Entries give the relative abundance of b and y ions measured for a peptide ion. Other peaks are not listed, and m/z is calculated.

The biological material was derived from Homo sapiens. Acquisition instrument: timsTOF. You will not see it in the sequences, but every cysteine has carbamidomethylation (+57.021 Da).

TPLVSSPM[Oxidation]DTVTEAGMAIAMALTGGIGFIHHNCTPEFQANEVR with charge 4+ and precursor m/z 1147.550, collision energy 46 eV
411.260[74] (b(4))
498.292[63] (b(5))
585.324[78] (b(6))
801.360[52] (y(13)^2)
869.889[44] (y(14)^2)
944.439[41] (b(9))
999.966[75] (y(16)^2)
1028.476[100] (y(17)^2)
1113.529[91] (y(19)^2)
1144.555[22] (b(11))
1192.564[44] (y(21)^2)
1249.106[66] (y(22)^2)
1284.624[36] (y(23)^2)
1350.611[70] (y(11))
1385.663[79] (y(25)^2)
1571.755[65] (y(29)^2)

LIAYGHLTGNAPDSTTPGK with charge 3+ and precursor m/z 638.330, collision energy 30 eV
227.175[35] (b(2))
298.213[24] (b(3))
301.187[17] (y(3))
401.701[37] (y(8)^2)
402.235[28] (y(4))
437.219[39] (y(9)^2)
503.282[40] (y(5))
520.780[47] (b(10)^2)
556.298[36] (b(11)^2)
590.314[30] (y(6))
655.356[22] (b(6))
698.347[27] (y(14)^2)
705.341[23] (y(7))
726.857[50] (y(15)^2)
768.440[45] (b(7))
802.394[57] (y(8))
808.389[48] (y(16)^2)
843.908[100] (y(17)^2)
869.488[13] (b(8))
873.431[38] (y(9))
900.450[28] (y(18)^2)
926.509[33] (b(9))
987.474[9] (y(10))
1040.552[22] (b(10))
1044.496[18] (y(11))
1111.589[31] (b(11))
1145.543[45] (y(12))
1258.627[26] (y(13))
1395.686[31] (y(14))

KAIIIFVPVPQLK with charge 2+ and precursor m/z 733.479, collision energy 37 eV
260.197[28] (y(2))
313.223[76] (b(3))
388.255[37] (y(3))
426.307[35] (b(4))
485.308[100] (y(4))
539.392[87] (b(5))
584.377[25] (y(5))
681.429[75] (y(6))
686.460[59] (b(6))
780.498[53] (y(7))
785.528[76] (b(7))
882.581[20] (b(8))
927.566[93] (y(8))
981.650[51] (b(9))
1040.650[54] (y(9))
1153.734[49] (y(10))
1206.761[19] (b(11))
1266.818[17] (y(11))
1319.845[35] (b(12))
1337.855[15] (y(12))

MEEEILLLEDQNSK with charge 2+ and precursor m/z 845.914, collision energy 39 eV
234.145[47] (y(2))
261.090[36] (b(2))
390.133[43] (b(3))
476.246[29] (y(4))
519.176[100] (b(4))
591.273[78] (y(5))
632.260[34] (b(5))
720.316[64] (y(6))
745.344[35] (b(6))
833.400[41] (y(7))
858.428[33] (b(7))
946.484[36] (y(8))
971.512[36] (b(8))
1059.568[23] (y(9))
1172.652[18] (y(10))
1301.695[18] (y(11))
1430.737[33] (y(12))

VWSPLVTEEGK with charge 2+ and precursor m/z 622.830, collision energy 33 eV
286.155[100] (b(2))
333.177[26] (y(3))
373.187[19] (b(3))
462.219[22] (y(4))
563.267[50] (y(5))
662.336[27] (y(6))
775.420[11] (y(7))
872.472[33] (y(8))
912.483[34] (b(8))
959.504[78] (y(9))
1145.584[39] (y(10))

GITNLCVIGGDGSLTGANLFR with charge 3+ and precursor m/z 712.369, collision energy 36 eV
272.160[62] (b(3))
322.187[11] (y(2))
386.203[19] (b(4))
435.271[36] (y(3))
446.256[35] (y(8)^2)
499.287[20] (b(5))
549.314[24] (y(4))
620.352[31] (y(5))
659.318[64] (b(6))
677.373[100] (y(6))
758.387[22] (b(7))
778.421[57] (y(7))
871.471[33] (b(8))
875.451[26] (y(17)^2)
891.505[38] (y(8))
928.492[18] (b(9))
932.473[14] (y(18)^2)
978.537[20] (y(9))
985.514[12] (b(10))
1035.558[31] (y(10))
1100.541[15] (b(11))
1157.562[21] (b(12))
1207.607[14] (y(12))
1244.594[20] (b(13))
1264.628[32] (y(13))

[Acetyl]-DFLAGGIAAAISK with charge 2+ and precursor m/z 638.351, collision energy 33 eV
234.145[21] (y(2))
305.113[46] (b(2))
347.229[17] (y(3))
418.197[29] (b(3))
418.266[27] (y(4))
489.234[18] (b(4))
489.303[16] (y(5))
546.256[12] (b(5))
560.340[40] (y(6))
603.277[18] (b(6))
673.424[17] (y(7))
716.361[6] (b(7))
730.446[52] (y(8))
787.398[20] (b(8))
787.467[100] (y(9))
858.436[17] (b(9))
858.504[62] (y(10))
971.588[13] (y(11))

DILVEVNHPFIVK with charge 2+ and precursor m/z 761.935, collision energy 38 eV
229.118[15] (b(2))
342.202[100] (b(3))
441.271[36] (b(4))
506.334[30] (y(4))
570.313[42] (b(5))
603.386[44] (y(5))
669.382[13] (b(6))
740.445[11] (y(6))
783.425[33] (b(7))
854.488[15] (y(7))
920.484[41] (b(8))
953.557[37] (y(8))
1017.536[28] (b(9))
1082.599[45] (y(9))
1164.605[18] (b(10))
1181.668[17] (y(10))
1277.689[13] (b(11))
1294.752[17] (y(11))
1376.757[12] (b(12))

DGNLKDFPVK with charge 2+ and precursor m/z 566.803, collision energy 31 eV
246.181[43] (y(2))
287.099[83] (b(3))
343.234[93] (y(3))
400.183[47] (b(4))
490.302[40] (y(4))
528.278[89] (b(5))
605.329[21] (y(5))
643.305[100] (b(6))
733.424[89] (y(6))
790.373[55] (b(7))
846.508[53] (y(7))
887.426[28] (b(8))
960.551[70] (y(8))
986.494[53] (b(9))

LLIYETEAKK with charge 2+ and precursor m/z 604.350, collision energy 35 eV
227.175[6] (b(2))
275.208[28] (y(2))
346.245[18] (y(3))
576.335[7] (y(5))
705.378[14] (y(6))
868.441[100] (y(7))
933.493[24] (b(8))
981.525[25] (y(8))
1094.609[12] (y(9))

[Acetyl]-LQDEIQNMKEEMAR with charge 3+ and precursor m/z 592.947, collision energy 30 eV
246.156[60] (y(2))
284.160[29] (b(2))
377.197[82] (y(3))
382.192[93] (y(6)^2)
399.187[45] (b(3))
504.734[55] (y(8)^2)
506.239[63] (y(4))
528.230[65] (b(4))
568.763[65] (y(9)^2)
625.305[42] (y(10)^2)
635.282[27] (y(5))
636.300[100] (b(10)^2)
641.314[42] (b(5))
689.826[97] (y(11)^2)
700.822[68] (b(11)^2)
747.340[92] (y(12)^2)
763.377[31] (y(6))
811.369[97] (y(13)^2)
883.416[71] (b(7))
894.417[38] (y(7))
1008.460[18] (y(8))
1136.519[34] (y(9))
1249.603[49] (y(10))
1378.645[25] (y(11))

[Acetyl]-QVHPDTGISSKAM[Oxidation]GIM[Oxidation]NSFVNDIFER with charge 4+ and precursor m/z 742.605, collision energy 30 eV
451.230[100] (y(3))
520.264[28] (y(8)^2)
564.314[62] (y(4))
679.341[68] (y(5))
734.348[83] (b(14)^2)
793.384[47] (y(6))
892.452[26] (y(7))
964.946[96] (b(18)^2)
1039.521[33] (y(8))
1088.014[57] (b(20)^2)

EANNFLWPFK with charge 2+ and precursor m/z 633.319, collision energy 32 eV
294.181[13] (y(2))
315.130[3] (b(3))
391.234[100] (y(3))
429.173[4] (b(4))
576.241[7] (b(5))
577.313[43] (y(4))
689.325[6] (b(6))
690.397[28] (y(5))
837.466[23] (y(6))
875.405[6] (b(7))
951.509[5] (y(7))
972.457[1] (b(8))
1065.552[14] (y(8))
1119.526[3] (b(9))
1136.589[3] (y(9))

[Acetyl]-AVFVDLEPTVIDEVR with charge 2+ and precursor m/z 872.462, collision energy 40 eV
213.123[17] (b(2))
274.187[4] (y(2))
360.192[66] (b(3))
459.260[26] (b(4))
518.257[4] (y(4))
574.287[57] (b(5))
631.341[12] (y(5))
687.371[35] (b(6))
730.409[4] (y(6))
816.414[20] (b(7))
831.457[9] (y(7))
913.467[12] (b(8))
928.510[100] (y(8))
1057.552[21] (y(9))
1170.636[12] (y(10))
1285.663[23] (y(11))
1341.694[10] (b(12))
1384.732[3] (y(12))
1531.800[3] (y(13))